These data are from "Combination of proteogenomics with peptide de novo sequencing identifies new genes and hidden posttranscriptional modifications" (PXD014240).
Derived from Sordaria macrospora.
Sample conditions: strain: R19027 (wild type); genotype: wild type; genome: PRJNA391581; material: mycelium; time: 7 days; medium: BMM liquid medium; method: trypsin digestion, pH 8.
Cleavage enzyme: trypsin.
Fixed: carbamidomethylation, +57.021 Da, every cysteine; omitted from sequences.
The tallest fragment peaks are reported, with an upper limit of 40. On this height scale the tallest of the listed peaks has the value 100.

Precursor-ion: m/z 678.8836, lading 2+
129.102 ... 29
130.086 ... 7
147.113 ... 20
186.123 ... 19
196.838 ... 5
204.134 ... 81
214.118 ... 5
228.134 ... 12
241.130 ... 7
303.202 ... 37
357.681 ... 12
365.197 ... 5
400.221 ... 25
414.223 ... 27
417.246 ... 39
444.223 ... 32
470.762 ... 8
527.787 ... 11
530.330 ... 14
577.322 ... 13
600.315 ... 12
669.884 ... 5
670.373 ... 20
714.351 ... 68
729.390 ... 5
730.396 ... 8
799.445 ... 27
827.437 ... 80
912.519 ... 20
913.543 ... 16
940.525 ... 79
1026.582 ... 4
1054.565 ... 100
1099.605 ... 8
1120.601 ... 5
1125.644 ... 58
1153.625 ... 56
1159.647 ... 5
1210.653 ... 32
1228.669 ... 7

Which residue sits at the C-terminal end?
K, lysine.

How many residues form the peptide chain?
13 residues long.

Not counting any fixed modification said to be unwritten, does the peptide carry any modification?
No, there is none to report.

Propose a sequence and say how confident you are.
1. TRADGVNILNVGK - 99%

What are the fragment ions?
y1 at 147.11, y2 at 204.13, y3 at 303.20, y4 at 417.25, y5 at 530.33, y9 at 913.54, y11 at 1099.61, b4 at 444.22, b6 at 600.32, b7 at 714.35, b7^2 at 357.68, b8 at 827.44, b8^2 at 414.22, b9 at 940.53, b9^2 at 470.76, b10 at 1054.57, b10^2 at 527.79, b11 at 1153.63, b11^2 at 577.32, b12 at 1210.65, y1-18 at 129.10, y1-17 at 130.09, y2-18 at 186.12, y4-17 at 400.22, b2-17 at 241.13, a8 at 799.45, a11 at 1125.64, parent-18^2 at 669.88, parent-17^2 at 670.37, int VN at 214.12, int NI at 228.13

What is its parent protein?
Small ribosomal subunit protein uS2 (RPS0, A0A8S8ZKC6), residues 43 to 55.

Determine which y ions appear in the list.
y1, y2, y3, y4, y5, y9 and y11.

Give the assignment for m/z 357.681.
The identity of the m/z 357.681 peak is b7^2: the first 7 residues (TRADGVN), charge 2+.

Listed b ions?
b4, b6, b7, b8, b9, b10, b11 and b12.